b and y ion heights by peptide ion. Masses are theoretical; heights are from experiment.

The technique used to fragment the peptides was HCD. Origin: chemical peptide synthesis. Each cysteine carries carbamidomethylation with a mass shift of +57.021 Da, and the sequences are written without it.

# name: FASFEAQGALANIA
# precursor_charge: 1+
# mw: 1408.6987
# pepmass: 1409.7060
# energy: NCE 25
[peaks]
picco 582.256: 0.119 b5; picco 653.293: 0.148 b6; picco 757.420: 0.223 y8; picco 781.352: 0.443 b7; picco 828.457: 0.099 y9; picco 838.373: 0.268 b8;
picco 909.410: 0.725 b9; picco 1022.494: 0.629 b10; picco 1093.531: 0.633 b11; picco 1207.574: 0.376 b12; picco 1320.658: 1.000 b13

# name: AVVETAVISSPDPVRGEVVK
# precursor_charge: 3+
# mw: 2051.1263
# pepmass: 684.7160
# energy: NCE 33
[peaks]
picco 147.113: 0.482 y1; picco 171.113: 1.000 b2; picco 173.128: 0.072 y3++; picco 246.181: 0.249 y2; picco 270.181: 0.368 b3; picco 345.250: 0.114 y3;
picco 442.272: 0.317 y8++; picco 500.271: 0.243 b5; picco 548.311: 0.324 y10++; picco 571.309: 0.183 b6; picco 591.828: 0.283 y11++; picco 635.344: 0.565 y12++;
picco 670.377: 0.074 b7; picco 691.886: 0.923 y13++; picco 741.420: 0.548 y14++; picco 776.938: 0.425 y15++; picco 827.462: 0.569 y16++; picco 883.536: 0.668 y8;
picco 891.983: 0.386 y17++; picco 941.518: 0.388 y18++; picco 1095.616: 0.457 y10; picco 1182.648: 0.199 y11; picco 1269.680: 0.443 y12; picco 1382.764: 0.178 y13

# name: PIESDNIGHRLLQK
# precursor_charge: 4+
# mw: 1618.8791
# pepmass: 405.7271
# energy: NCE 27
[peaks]
picco 147.113: 0.087 y1; picco 211.144: 0.089 b2; picco 265.505: 0.018 y6+++; picco 275.171: 0.030 y2; picco 284.512: 0.025 y7+++; picco 322.207: 0.028 y8+++;
picco 329.224: 0.021 y5++; picco 340.187: 0.090 b3; picco 360.221: 0.007 y9+++; picco 388.255: 0.019 y3; picco 397.753: 0.146 y6++; picco 398.563: 0.005 y10+++;
picco 426.264: 1.000 y7++; picco 482.806: 0.151 y8++; picco 501.340: 0.014 y4; picco 539.828: 0.053 y9++; picco 542.246: 0.209 b5; picco 597.341: 0.023 y10++;
picco 640.857: 0.079 y11++; picco 656.289: 0.191 b6; picco 657.441: 0.027 y5; picco 794.500: 0.005 y6; picco 851.521: 0.021 y7

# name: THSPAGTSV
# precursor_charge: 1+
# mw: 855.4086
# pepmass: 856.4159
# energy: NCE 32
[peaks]
picco 205.118: 0.074 y2; picco 239.114: 0.494 b2; picco 326.146: 0.372 b3; picco 363.187: 0.053 y4; picco 434.225: 0.040 y5; picco 494.236: 0.065 b5;
picco 531.277: 1.000 y6; picco 551.257: 0.058 b6; picco 618.309: 0.435 y7; picco 652.305: 0.050 b7; picco 739.337: 0.044 b8

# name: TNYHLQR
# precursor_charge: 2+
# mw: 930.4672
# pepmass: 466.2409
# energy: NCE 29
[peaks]
picco 175.119: 0.878 y1; picco 216.098: 0.779 b2; picco 277.164: 0.524 y4++; picco 303.178: 0.300 y2; picco 358.696: 0.557 y5++; picco 415.717: 0.580 y6++;
picco 416.262: 0.740 y3; picco 516.220: 0.069 b4; picco 553.320: 1.000 y4; picco 716.384: 0.949 y5

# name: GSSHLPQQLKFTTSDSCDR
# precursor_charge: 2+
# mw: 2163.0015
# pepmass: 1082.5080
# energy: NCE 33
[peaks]
picco 175.119: 0.193 y1; picco 369.152: 0.715 b4; picco 482.236: 1.000 b5; picco 537.209: 0.332 y4; picco 835.406: 0.145 b8; picco 841.894: 0.190 y14++;
picco 898.436: 0.088 y15++; picco 941.363: 0.143 y8; picco 948.490: 0.059 b9; picco 966.965: 0.051 y16++; picco 1088.431: 0.188 y9; picco 1216.526: 0.173 y10;
picco 1329.610: 0.074 y11; picco 1682.780: 0.327 y14

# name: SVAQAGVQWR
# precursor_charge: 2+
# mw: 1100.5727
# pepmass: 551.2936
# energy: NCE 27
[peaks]
picco 175.119: 0.056 y1; picco 187.108: 0.496 b2; picco 258.145: 0.165 b3; picco 323.177: 0.005 y5++; picco 358.696: 0.009 y6++; picco 361.198: 0.117 y2;
picco 386.203: 0.089 b4; picco 422.725: 0.079 y7++; picco 457.241: 0.089 b5; picco 458.243: 0.179 y8++; picco 489.257: 0.213 y3; picco 507.778: 0.004 y9++;
picco 514.262: 0.017 b6; picco 588.325: 0.092 y4; picco 613.330: 0.016 b7; picco 645.347: 0.780 y5; picco 716.384: 1.000 y6; picco 741.389: 0.012 b8;
picco 844.442: 0.325 y7; picco 915.480: 0.642 y8; picco 927.468: 0.009 b9